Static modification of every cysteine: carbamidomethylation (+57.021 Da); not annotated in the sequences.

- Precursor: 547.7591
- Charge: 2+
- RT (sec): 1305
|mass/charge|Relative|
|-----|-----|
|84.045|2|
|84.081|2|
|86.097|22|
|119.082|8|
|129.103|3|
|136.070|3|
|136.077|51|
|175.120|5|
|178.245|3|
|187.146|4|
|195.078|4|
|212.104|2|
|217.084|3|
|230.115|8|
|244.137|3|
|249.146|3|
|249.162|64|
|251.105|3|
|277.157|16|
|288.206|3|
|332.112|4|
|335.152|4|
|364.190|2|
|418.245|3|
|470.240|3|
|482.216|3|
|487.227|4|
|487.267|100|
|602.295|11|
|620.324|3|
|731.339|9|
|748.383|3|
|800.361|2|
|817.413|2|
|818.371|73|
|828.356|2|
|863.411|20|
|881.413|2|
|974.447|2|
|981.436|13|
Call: LYSEDPGSAR (confidence 99%)
Modifications: none; Molecular formula: C46H71N13O18; Calculated mass: 1093.5040 Da; Intensity explained: 82%; Bond coverage: 6 of 9; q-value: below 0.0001; Neutral mass: 1093.504 Da; Order not fixed by the main ion series: P6-A9
Ions assigned: imm. E-H2O (84.045), imm. L/I (86.097), imm. Y (136.077), y1+ (175.120), internal SE (217.084), y5++ (244.137), a2+ (249.162), internal YS (251.105), b2+ (277.157), internal SED (332.112), b3+ (364.190), y5-NH3+ (470.240), y9-H2O++ (482.216), y5+ (487.267), y6+ (602.295), y7+ (731.339), y8-H2O+ (800.361), y8+ (818.371), y9+ (981.436)

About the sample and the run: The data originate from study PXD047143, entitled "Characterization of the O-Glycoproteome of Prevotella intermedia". Taxon: Prevotella intermedia ATCC 25611 = DSM 20706. Experimental condition: strain: ATCC 25611. Enzymatic digestion was performed using trypsin. MS used: Orbitrap Fusion Lumos.